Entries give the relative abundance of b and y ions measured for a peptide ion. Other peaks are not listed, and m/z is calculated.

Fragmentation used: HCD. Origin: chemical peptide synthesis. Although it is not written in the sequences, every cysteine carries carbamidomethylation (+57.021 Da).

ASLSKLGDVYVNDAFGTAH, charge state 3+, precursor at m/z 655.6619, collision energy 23
156.0768 = 127 <y1>
159.0764 = 69 <b2>
227.1139 = 62 <y2>
266.6294 = 21 <y5 2+>
328.1616 = 41 <y3>
359.1925 = 28 <b4>
385.1830 = 299 <y4>
386.7136 = 28 <b8 2+>
416.6828 = 67 <y8 2+>
436.2478 = 84 <b9 2+>
466.2170 = 122 <y9 2+>
487.2875 = 28 <b5>
517.7795 = 215 <b10 2+>
532.2514 = 458 <y5>
547.7487 = 92 <y10 2+>
567.3137 = 126 <b11 2+>
603.2885 = 358 <y6>
624.3351 = 44 <b12 2+>
657.3930 = 27 <b7>
681.8486 = 136 <b13 2+>
717.3672 = 54 <b14 2+>
718.3155 = 302 <y7>
739.8492 = 26 <y14 2+>
772.4199 = 126 <b8>
803.8966 = 26 <y15 2+>
832.3584 = 1000 <y8>
847.4127 = 105 <y16 2+>
871.4883 = 641 <b9>
903.9547 = 121 <y17 2+>
931.4268 = 253 <y9>
947.4707 = 27 <y18 2+>
1034.5516 = 687 <b10>
1094.4901 = 67 <y10>
1133.6201 = 120 <b11>

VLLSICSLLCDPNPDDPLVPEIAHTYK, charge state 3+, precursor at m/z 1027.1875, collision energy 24
147.1128 = 15 <y1>
213.1598 = 311 <b2>
310.1761 = 11 <y2>
326.2438 = 103 <b3>
411.2238 = 27 <y3>
413.2758 = 113 <b4>
479.7533 = 342 <y8 2+>
526.3599 = 48 <b5>
529.2875 = 50 <y9 2+>
548.2827 = 37 <y4>
619.3198 = 61 <y5>
634.3559 = 158 <y11 2+>
686.3906 = 38 <b6>
691.8694 = 25 <y12 2+>
732.4039 = 27 <y6>
773.4226 = 52 <b7>
797.9092 = 222 <y14 2+>
854.9307 = 10 <y15 2+>
861.4465 = 15 <y7>
886.5067 = 63 <b8>
903.4570 = 324 <y16 2+>
958.4993 = 1000 <y8>
960.9705 = 103 <y17 2+>
999.5907 = 49 <b9>
1040.9858 = 212 <y18 2+>
1057.5676 = 62 <y9>
1097.5278 = 199 <y19 2+>
1154.0699 = 47 <y20 2+>
1159.6213 = 22 <b10>
1170.6517 = 19 <y10>
1197.5859 = 139 <y21 2+>
1267.7045 = 251 <y11>
1274.6483 = 103 <b11>
1277.6012 = 274 <y22 2+>
1334.1433 = 83 <y23 2+>
1377.6593 = 186 <y24 2+>
1382.7314 = 53 <y12>
1434.2013 = 127 <y25 2+>
1485.7440 = 57 <b13>
1594.8112 = 46 <y14>
1697.8237 = 10 <b15>
1805.9069 = 46 <y16>
1812.8507 = 37 <b16>

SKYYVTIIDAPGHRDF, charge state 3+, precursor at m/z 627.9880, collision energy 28
166.0863 = 36 <y1>
216.1343 = 658 <b2>
281.1132 = 8 <y2>
287.6403 = 45 <y4 2+>
316.1510 = 15 <y5 2+>
321.1683 = 7 <b5 2+>
364.6774 = 1000 <y6 2+>
371.6921 = 27 <b6 2+>
379.1976 = 252 <b3>
400.1959 = 463 <y7 2+>
428.2342 = 33 <b7 2+>
437.2143 = 65 <y3>
457.7094 = 91 <y8 2+>
484.7762 = 17 <b8 2+>
514.2514 = 161 <y9 2+>
542.2609 = 91 <b4>
570.7935 = 63 <y10 2+>
574.2732 = 70 <y4>
577.8082 = 7 <b10 2+>
621.3173 = 214 <y11 2+>
631.2947 = 175 <y5>
641.3293 = 135 <b5>
670.8515 = 173 <y12 2+>
728.3475 = 814 <y6>
742.3770 = 138 <b6>
752.3832 = 198 <y13 2+>
799.3846 = 269 <y7>
833.9149 = 325 <y14 2+>
855.4611 = 200 <b7>
858.9388 = 4 <b15 2+>
914.4115 = 349 <y8>
968.5452 = 22 <b8>
1027.4956 = 191 <y9>
1083.5721 = 95 <b9>
1140.5796 = 53 <y10>
1154.6093 = 34 <b10>
1241.6273 = 76 <y11>
1340.6957 = 23 <y12>

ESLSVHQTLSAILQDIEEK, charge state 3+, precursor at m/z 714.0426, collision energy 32
147.1128 = 750 <y1>
217.0819 = 136 <b2>
276.1554 = 187 <y2>
405.1980 = 260 <y3>
518.2820 = 297 <y4>
577.2960 = 89 <b11 2+>
633.3090 = 415 <y5>
653.3253 = 148 <b6>
761.3676 = 495 <y6>
874.4517 = 1000 <y7>
882.4316 = 127 <b8>
987.5357 = 310 <y8>
1145.6049 = 266 <y10>
1153.5848 = 267 <b11>

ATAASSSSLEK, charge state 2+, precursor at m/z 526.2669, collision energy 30
147.1128 = 80 <y1>
173.0921 = 580 <b2>
244.1292 = 171 <b3>
276.1554 = 68 <y2>
315.1663 = 131 <b4>
369.1874 = 35 <y7 2+>
389.2395 = 40 <y3>
402.1983 = 35 <b5>
404.7060 = 20 <y8 2+>
440.2245 = 35 <y9 2+>
476.2715 = 67 <y4>
490.7484 = 57 <y10 2+>
563.3035 = 139 <y5>
650.3356 = 347 <y6>
663.2944 = 5 <b8>
737.3676 = 973 <y7>
808.4047 = 791 <y8>
879.4418 = 1000 <y9>
980.4895 = 33 <y10>

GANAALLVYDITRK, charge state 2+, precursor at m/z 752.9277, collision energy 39
129.0659 = 219 <b2>
147.1128 = 29 <y1>
243.1088 = 697 <b3>
303.2139 = 84 <y2>
314.1459 = 555 <b4>
385.1830 = 288 <b5>
404.2616 = 135 <y3>
447.7558 = 21 <y7 2+>
498.2671 = 177 <b6>
517.3456 = 763 <y4>
611.3511 = 32 <b7>
632.3726 = 201 <y5>
795.4359 = 679 <y6>
894.5043 = 909 <y7>
1007.5884 = 1000 <y8>
1120.6725 = 777 <y9>
1191.7096 = 501 <y10>
1262.7467 = 115 <y11>

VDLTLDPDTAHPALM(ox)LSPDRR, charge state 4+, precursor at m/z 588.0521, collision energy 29
166.1137 = 62 <y2 2+>
175.1190 = 56 <y1>
215.1026 = 186 <b2>
328.1867 = 18 <b3>
331.2201 = 50 <y2>
429.2344 = 54 <b4>
494.2611 = 32 <y13 3+>
564.9544 = 1000 <y15 3+>
586.3162 = 168 <y10 2+>
603.2967 = 256 <y16 3+>
640.9914 = 70 <y17 3+>
654.8457 = 85 <y11 2+>
674.6740 = 20 <y18 3+>
690.3643 = 85 <y12 2+>
740.8881 = 163 <y13 2+>
798.4016 = 86 <y14 2+>
846.9279 = 885 <y15 2+>
904.4414 = 303 <y16 2+>
960.9835 = 76 <y17 2+>
1011.5073 = 27 <y18 2+>

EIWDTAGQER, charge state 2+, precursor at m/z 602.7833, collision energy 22
175.1190 = 43 <y1>
243.1339 = 342 <b2>
304.1616 = 79 <y2>
429.2133 = 67 <b3>
432.2201 = 59 <y3>
481.7200 = 719 <y8 2+>
489.2416 = 590 <y4>
538.2620 = 38 <y9 2+>
544.2402 = 65 <b4>
560.2787 = 490 <y5>
645.2878 = 71 <b5>
661.3264 = 506 <y6>
716.3250 = 53 <b6>
776.3533 = 677 <y7>
901.4050 = 18 <b8>
962.4326 = 1000 <y8>

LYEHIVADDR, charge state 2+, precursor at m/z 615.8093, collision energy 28
175.1190 = 291 <y1>
277.1547 = 230 <b2>
290.1459 = 996 <y2>
405.1729 = 66 <y3>
406.1973 = 58 <b3>
413.2143 = 663 <y7 2+>
476.2100 = 319 <y4>
477.7356 = 347 <y8 2+>
543.2562 = 430 <b4>
559.2673 = 339 <y9 2+>
575.2784 = 1000 <y5>
656.3402 = 340 <b5>
688.3624 = 750 <y6>
755.4086 = 137 <b6>
825.4213 = 451 <y7>
826.4457 = 133 <b7>
941.4727 = 235 <b8>
954.4639 = 366 <y8>
1056.4996 = 44 <b9>
1117.5272 = 46 <y9>

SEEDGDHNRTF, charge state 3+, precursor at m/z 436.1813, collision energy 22
166.0863 = 351 <y1>
217.0819 = 275 <b2>
423.6963 = 141 <y7 2+>
481.2097 = 175 <y8 2+>
545.7311 = 1000 <y9 2+>
610.2523 = 322 <y10 2+>